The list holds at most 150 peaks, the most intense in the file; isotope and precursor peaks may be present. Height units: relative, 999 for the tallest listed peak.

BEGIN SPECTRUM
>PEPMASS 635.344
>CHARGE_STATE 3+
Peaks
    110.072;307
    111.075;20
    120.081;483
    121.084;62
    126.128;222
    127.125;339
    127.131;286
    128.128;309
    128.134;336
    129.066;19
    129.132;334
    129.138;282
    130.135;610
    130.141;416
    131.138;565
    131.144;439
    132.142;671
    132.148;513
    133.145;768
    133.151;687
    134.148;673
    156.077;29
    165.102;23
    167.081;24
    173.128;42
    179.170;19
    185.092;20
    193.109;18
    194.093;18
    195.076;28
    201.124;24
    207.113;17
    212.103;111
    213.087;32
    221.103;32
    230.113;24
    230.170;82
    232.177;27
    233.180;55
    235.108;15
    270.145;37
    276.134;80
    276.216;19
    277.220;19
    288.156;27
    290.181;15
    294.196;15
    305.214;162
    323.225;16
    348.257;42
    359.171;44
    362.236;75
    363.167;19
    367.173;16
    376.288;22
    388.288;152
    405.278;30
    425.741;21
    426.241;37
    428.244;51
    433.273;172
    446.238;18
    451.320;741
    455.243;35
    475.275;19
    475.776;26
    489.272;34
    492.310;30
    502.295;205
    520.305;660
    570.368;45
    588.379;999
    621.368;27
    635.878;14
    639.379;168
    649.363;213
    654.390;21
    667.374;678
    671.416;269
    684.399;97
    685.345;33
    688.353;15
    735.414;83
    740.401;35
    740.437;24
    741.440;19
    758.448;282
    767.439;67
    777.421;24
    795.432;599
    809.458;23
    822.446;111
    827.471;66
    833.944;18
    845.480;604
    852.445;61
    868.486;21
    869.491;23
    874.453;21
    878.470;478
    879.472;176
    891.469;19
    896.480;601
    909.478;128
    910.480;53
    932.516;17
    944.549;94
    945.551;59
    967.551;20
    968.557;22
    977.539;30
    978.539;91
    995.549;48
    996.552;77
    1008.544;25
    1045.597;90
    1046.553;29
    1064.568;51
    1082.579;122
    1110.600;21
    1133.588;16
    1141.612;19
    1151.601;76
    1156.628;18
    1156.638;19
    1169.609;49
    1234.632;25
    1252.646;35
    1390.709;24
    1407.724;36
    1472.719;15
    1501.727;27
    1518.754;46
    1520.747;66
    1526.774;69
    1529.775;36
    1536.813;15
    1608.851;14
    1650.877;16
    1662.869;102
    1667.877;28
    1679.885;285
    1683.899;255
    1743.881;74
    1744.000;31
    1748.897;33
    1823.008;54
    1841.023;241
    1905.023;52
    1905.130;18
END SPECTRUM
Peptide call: (tmtpro)-GASFQTVSSM(ox)HK(tmtpro)
Match probability: 0.99
Lower-ranked matches: none in contention
Mods: a TMTpro tag on the N-terminus, oxidation on M10 and a TMTpro tag on K12
Matched intensity: 84%
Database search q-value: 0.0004
From protein: Myosin heavy chain, cardiac muscle isoform isoform X3 (LOC103050634, A0A9F2QWV4)
Protein's organism: Python bivittatus
Neutral mass: 1903.010 Da
Fragment ions:
imm(H): 110.072
imm(H) isotope: 111.075
imm(F): 120.081
imm(F) isotope: 121.084
reporter ion: 126.128
reporter ion: 127.125
reporter ion: 127.131
reporter ion: 128.128
reporter ion: 128.134
reporter ion: 129.132
reporter ion: 129.138
reporter ion: 130.135
reporter ion: 130.141
reporter ion: 131.138
reporter ion: 131.144
reporter ion: 132.142
reporter ion: 132.148
reporter ion: 133.145
reporter ion: 133.151
reporter ion: 134.148
TV-CO internal: 173.128
TV internal: 201.124
SF-CO internal: 207.113
QT-H2O internal: 212.103
QT internal: 230.113
SF internal: 235.108
TVS-H2O internal: 270.145
FQ internal: 276.134
TVS internal: 288.156
cleaved tag: 305.214
b1: 362.236
SFQ internal: 363.167
a2: 405.278
b2: 433.273
y5-H2O(2+): 446.238
y1: 451.320
y5(2+): 455.243
a3: 492.310
b3-H2O: 502.295
b3: 520.305
y2-H2O: 570.368
y2: 588.379
a4: 639.379
b4-H2O: 649.363
b4: 667.374
y3-CH4SO: 671.416
y3: 735.414
y4-CH4SO: 758.448
a5: 767.439
b5-H2O: 777.421
b5: 795.432
y4: 822.446
y5-CH4SO: 845.480
a6: 868.486
b6-H2O: 878.470
b6-H2O isotope: 879.472
y5-H2O: 891.469
b6: 896.480
y5: 909.478
y5 isotope: 910.480
y6-CH4SO: 944.549
y6-CH4SO isotope: 945.551
a7: 967.551
a7 isotope: 968.557
b7-H2O: 977.539
b7: 995.549
y6: 1008.544
y7-CH4SO: 1045.597
b8-H2O: 1064.568
b8: 1082.579
a9: 1141.612
b9-H2O: 1151.601
b9: 1169.609
b10-CH4SO: 1252.646

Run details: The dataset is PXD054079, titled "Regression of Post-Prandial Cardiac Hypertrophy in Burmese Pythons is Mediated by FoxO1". The sample is from Python bivittatus. Experimental condition: material: heart ventricle tissue; mixed: pooled feeding timepoints (TMT multiplex). Digest: trypsin. Acquired on Q Exactive HF-X. Charge deconvolution was applied to those fragments whose charge was readable.